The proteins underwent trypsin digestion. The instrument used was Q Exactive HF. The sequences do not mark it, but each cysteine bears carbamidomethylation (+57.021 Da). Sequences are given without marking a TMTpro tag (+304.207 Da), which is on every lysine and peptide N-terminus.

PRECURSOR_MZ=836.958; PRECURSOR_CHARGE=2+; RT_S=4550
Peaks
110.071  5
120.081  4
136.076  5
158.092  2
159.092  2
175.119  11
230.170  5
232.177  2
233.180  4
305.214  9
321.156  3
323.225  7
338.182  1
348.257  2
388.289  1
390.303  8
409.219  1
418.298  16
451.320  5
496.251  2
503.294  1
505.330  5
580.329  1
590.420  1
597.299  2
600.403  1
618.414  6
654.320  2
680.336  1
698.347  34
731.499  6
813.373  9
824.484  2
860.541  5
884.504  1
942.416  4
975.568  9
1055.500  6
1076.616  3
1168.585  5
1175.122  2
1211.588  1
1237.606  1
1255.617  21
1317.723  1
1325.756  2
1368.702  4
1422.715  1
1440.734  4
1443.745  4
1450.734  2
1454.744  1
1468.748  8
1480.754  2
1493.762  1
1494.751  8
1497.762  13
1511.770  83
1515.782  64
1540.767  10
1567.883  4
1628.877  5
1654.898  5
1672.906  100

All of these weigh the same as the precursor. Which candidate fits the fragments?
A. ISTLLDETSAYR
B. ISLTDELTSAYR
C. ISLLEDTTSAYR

The peptide is ISLLEDTTSAYR (C). Counting the matched b and y ions gives 10 for A, 12 for B and 18 for C.

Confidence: confident, 99%
Assignments: y1 at 175.119 | y2 at 338.182 | y3 at 409.219 | y4 at 496.251 | y5 at 597.299 | y6 at 698.347 | y7 at 813.373 | y8 at 942.416 | y9 at 1055.500 | y10 at 1168.585 | y11 at 1255.617 | b1 at 418.298 | b2 at 505.330 | b3 at 618.414 | b4 at 731.499 | b5 at 860.541 | b6 at 975.568 | b7 at 1076.616 | y1-NH3 at 158.092 | y2-NH3 at 321.156 | y6-H2O at 680.336 | y11-H2O at 1237.606 | b3-H2O at 600.403 | b10-H2O at 1317.723 | a1 at 390.303 | a3 at 590.420 | parent at 1672.906 | imm Y at 136.076 | whole tag at 305.214